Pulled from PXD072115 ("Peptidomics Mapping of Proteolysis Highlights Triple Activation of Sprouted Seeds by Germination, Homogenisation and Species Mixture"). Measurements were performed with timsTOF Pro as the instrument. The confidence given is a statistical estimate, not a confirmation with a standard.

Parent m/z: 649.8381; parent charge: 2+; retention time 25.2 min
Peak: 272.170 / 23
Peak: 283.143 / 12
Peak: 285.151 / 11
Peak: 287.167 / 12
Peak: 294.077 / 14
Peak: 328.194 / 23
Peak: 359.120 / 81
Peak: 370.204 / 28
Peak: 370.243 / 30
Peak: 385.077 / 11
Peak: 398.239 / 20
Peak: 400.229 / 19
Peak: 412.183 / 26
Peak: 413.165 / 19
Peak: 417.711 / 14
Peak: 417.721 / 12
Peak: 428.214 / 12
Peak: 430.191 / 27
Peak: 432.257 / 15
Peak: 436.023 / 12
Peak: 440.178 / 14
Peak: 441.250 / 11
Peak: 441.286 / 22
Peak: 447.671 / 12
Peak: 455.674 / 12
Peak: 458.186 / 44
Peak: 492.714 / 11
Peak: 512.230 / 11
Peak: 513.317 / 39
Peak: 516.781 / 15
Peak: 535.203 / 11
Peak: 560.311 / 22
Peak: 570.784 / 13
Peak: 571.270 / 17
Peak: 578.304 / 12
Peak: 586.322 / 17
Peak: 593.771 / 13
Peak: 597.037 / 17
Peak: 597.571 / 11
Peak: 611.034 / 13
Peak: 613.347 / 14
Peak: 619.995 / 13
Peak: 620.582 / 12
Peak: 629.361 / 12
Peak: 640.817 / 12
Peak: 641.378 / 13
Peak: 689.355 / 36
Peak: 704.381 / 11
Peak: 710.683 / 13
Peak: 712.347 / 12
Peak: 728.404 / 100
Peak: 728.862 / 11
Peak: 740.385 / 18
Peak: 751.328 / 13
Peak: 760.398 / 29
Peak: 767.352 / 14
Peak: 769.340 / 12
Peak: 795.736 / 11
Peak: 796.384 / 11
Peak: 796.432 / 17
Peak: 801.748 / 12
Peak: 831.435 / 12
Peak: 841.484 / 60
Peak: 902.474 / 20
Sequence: EDNVISQIQRP
Match probability: 99%
Chemical formula: C54H91N17O20
Monoisotopic mass: 1297.6626 Da
Precursor mass error: -0.8 ppm
Observed mass: 1297.662 Da
Peptide ends: one end was not made by the enzyme
Marked peaks:
Peak: 272.170 / 23 [y2]
Peak: 283.143 / 12 [unassigned]
Peak: 285.151 / 11 [unassigned]
Peak: 287.167 / 12 [unassigned]
Peak: 294.077 / 14 [unassigned]
Peak: 328.194 / 23 [unassigned]
Peak: 359.120 / 81 [b3]
Peak: 370.204 / 28 [internal-QIQ]
Peak: 370.243 / 30 [unassigned]
Peak: 385.077 / 11 [unassigned]
Peak: 398.239 / 20 [unassigned]
Peak: 400.229 / 19 [y3]
Peak: 412.183 / 26 [unassigned]
Peak: 413.165 / 19 [unassigned]
Peak: 417.711 / 14 [unassigned]
Peak: 417.721 / 12 [unassigned]
Peak: 428.214 / 12 [unassigned]
Peak: 430.191 / 27 [a4]
Peak: 432.257 / 15 [unassigned]
Peak: 436.023 / 12 [unassigned]
Peak: 440.178 / 14 [b4-H2O]
Peak: 441.250 / 11 [unassigned]
Peak: 441.286 / 22 [unassigned]
Peak: 447.671 / 12 [unassigned]
Peak: 455.674 / 12 [unassigned]
Peak: 458.186 / 44 [b4]
Peak: 492.714 / 11 [unassigned]
Peak: 512.230 / 11 [unassigned]
Peak: 513.317 / 39 [y4]
Peak: 516.781 / 15 [unassigned]
Peak: 535.203 / 11 [unassigned]
Peak: 560.311 / 22 [unassigned]
Peak: 570.784 / 13 [unassigned]
Peak: 571.270 / 17 [b5]
Peak: 578.304 / 12 [unassigned]
Peak: 586.322 / 17 [unassigned]
Peak: 593.771 / 13 [unassigned]
Peak: 597.037 / 17 [unassigned]
Peak: 597.571 / 11 [unassigned]
Peak: 611.034 / 13 [unassigned]
Peak: 613.347 / 14 [unassigned]
Peak: 619.995 / 13 [unassigned]
Peak: 620.582 / 12 [unassigned]
Peak: 629.361 / 12 [unassigned]
Peak: 640.817 / 12 [unassigned]
Peak: 641.378 / 13 [y5]
Peak: 689.355 / 36 [unassigned]
Peak: 704.381 / 11 [unassigned]
Peak: 710.683 / 13 [unassigned]
Peak: 712.347 / 12 [unassigned]
Peak: 728.404 / 100 [y6]
Peak: 728.862 / 11 [unassigned]
Peak: 740.385 / 18 [unassigned]
Peak: 751.328 / 13 [unassigned]
Peak: 760.398 / 29 [unassigned]
Peak: 767.352 / 14 [unassigned]
Peak: 769.340 / 12 [b7-NH3]
Peak: 795.736 / 11 [unassigned]
Peak: 796.384 / 11 [unassigned]
Peak: 796.432 / 17 [unassigned]
Peak: 801.748 / 12 [unassigned]
Peak: 831.435 / 12 [unassigned]
Peak: 841.484 / 60 [y7]
Peak: 902.474 / 20 [unassigned]